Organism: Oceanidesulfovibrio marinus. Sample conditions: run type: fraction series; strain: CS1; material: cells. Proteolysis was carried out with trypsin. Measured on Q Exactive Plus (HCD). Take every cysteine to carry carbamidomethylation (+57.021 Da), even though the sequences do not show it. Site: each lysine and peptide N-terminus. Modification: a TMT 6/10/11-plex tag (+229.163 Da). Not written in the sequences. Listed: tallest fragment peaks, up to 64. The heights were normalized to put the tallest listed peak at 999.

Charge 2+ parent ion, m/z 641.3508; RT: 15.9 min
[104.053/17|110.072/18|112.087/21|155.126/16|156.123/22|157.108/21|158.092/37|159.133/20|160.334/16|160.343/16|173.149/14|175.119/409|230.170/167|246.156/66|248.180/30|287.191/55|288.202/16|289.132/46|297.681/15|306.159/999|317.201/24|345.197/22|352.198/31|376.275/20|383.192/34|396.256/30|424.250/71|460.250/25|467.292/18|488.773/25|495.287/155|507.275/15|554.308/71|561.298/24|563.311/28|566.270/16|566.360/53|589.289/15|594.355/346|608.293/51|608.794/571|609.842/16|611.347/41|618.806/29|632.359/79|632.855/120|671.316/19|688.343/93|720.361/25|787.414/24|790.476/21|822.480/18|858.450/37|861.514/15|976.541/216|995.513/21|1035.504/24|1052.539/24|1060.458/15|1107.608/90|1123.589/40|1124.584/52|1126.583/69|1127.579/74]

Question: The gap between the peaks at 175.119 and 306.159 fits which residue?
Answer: They sit 131.040 apart, and that matches methionine (M) (residue mass 131.040).

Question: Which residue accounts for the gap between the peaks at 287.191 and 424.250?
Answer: The spacing of 137.059 matches histidine (H), whose residue mass is 137.059.

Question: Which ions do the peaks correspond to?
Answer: 175.12: y(1), 306.16: y(2), 688.34: y(6), 787.41: y(7), 858.45: y(8), 995.51: y(9), 287.19: b(1), 424.25: b(2), 495.29: b(3), 594.36: b(4), 790.48: b(6), 861.51: b(7), 976.54: b(8), 488.77: b(8)(2+), 157.11: y(1)-18, 158.09: y(1)-17, 289.13: y(2)-17, 671.32: y(6)-17, 396.26: a(2), 467.29: a(3), 566.36: a(4), 383.19: int PVAD, 104.05: imm(M), 110.07: imm(H), 112.09: imm(R-17), 230.17: cleaved tag

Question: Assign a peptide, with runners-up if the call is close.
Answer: GHAVPVADMR (99%)

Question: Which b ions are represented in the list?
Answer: b1, b2, b3, b4, b6, b7 and b8.

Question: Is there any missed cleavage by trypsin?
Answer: No site was missed.

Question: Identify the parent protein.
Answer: Chemotaxis protein CheW (DQK91_14080, A0A6P1ZFH2), residues 53 to 62.